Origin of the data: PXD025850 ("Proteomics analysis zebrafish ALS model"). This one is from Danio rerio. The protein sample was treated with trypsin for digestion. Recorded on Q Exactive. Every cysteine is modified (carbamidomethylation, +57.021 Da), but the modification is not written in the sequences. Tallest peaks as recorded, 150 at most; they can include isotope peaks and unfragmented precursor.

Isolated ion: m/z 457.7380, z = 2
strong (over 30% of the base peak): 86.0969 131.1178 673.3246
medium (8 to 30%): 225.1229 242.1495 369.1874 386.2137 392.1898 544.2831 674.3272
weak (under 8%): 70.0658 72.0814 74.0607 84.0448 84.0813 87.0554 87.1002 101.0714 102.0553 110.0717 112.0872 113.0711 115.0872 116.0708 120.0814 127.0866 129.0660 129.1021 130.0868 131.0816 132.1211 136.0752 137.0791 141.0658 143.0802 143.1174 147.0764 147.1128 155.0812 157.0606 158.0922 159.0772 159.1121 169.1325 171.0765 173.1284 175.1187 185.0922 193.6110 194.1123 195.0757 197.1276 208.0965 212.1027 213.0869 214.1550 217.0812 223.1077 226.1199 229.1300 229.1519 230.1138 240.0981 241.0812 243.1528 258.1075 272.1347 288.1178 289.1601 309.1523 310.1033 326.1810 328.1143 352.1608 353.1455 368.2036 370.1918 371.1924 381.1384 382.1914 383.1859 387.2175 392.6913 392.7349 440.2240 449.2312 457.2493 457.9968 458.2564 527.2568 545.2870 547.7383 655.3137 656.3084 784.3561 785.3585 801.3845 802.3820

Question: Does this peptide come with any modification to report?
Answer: Modifications to report: none.

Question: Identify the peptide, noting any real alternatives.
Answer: LQESAPNR 99%

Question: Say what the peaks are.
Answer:
175.1187	y1+
289.1601	y2+
386.2137	y3+
229.1300	y4++
544.2831	y5+
673.3246	y6+
801.3845	y7+
242.1495	b2+
371.1924	b3+
158.0922	y1-NH3+
272.1347	y2-NH3+
368.2036	y3-H2O+
369.1874	y3-NH3+
440.2240	y4-NH3+
527.2568	y5-NH3+
655.3137	y6-H2O+
784.3561	y7-NH3+
392.1898	y7-H2O++
225.1229	b2-NH3+
214.1550	a2+
131.0816	int SA-CO
141.0658	int SA-H2O
159.0772	int SA
212.1027	int PN
217.0812	int ES
230.1138	int QE-CO
240.0981	int QE-H2O
258.1075	int QE
288.1178	int ESA
70.0658	imm. P
84.0448	imm. E-H2O
86.0969	imm. L/I
87.0554	imm. N
101.0714	imm. Q
102.0553	imm. E
112.0872	imm. R-NH3
87.1002	imm. L/I isotope
243.1528	b2+ isotope
370.1918	y3-NH3+ isotope
387.2175	y3+ isotope
392.6913	y7-H2O++ isotope
545.2870	y5+ isotope
674.3272	y6+ isotope
785.3585	y7-NH3+ isotope
802.3820	y7+ isotope